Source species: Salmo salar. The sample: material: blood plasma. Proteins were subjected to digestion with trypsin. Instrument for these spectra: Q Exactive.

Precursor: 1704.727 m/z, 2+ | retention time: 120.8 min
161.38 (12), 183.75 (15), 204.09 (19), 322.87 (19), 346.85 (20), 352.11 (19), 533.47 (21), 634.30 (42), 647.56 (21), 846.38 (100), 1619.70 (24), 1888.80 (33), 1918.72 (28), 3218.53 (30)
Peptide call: QC[Carbamidomethyl]LDSQWEELAC[Carbamidomethyl]PTAQAVC[Carbamidomethyl]WEPDIC[Carbamidomethyl]GER, tentative, 60%
Measured neutral mass: 3407.439 Da
Peak annotations:
161.38 12 ?
183.75 15 ?
204.09 19 ?
322.87 19 ?
346.85 20 ?
352.11 19 ?
533.47 21 ?
634.30 42 y5
647.56 21 ?
846.38 100 y7
1619.70 24 y13
1888.80 33 y16
1918.72 28 ?
3218.53 30 ?